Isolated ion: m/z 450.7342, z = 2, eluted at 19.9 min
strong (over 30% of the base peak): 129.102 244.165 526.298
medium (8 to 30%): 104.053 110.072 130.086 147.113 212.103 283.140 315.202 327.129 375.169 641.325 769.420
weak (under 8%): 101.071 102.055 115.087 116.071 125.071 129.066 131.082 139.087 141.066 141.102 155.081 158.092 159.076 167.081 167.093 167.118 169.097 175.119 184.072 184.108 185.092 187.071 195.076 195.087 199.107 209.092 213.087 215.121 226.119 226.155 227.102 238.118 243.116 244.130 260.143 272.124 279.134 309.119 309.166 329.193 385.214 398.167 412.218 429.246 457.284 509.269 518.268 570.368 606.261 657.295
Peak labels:
mz,ion
104.053,immonium M
129.102,y1-18
130.086,y1-17
147.113,y1
226.155,y2-18
243.116,b2-17
244.165,y2
260.143,b2
283.140,PNA internal
315.202,y3
327.129,DPN internal
375.169,b3
385.214,y7^2
398.167,DPNA internal
412.218,y4-17
429.246,y4
509.269,y5-17
526.298,y5
641.325,y6
769.420,y7
Top candidate: MKDPNAPK
Confidence: confident
Other candidates: none in contention
PTMs: none
Error: +0.4 ppm
Share of listed intensity explained: 66%
Bonds covered: 7 of 7

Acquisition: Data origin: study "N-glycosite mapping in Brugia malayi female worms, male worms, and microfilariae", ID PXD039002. The sample was obtained from Brugia malayi. Recorded for this sample: material: microfilariae; time: microfilariae; treatment: PNGase F deglycosylation in 18O water; extract: total tryptic peptides (no enrichment). The peptides result from digestion with trypsin. For these measurements the instrument was Q Exactive and fragmentation was done by HCD.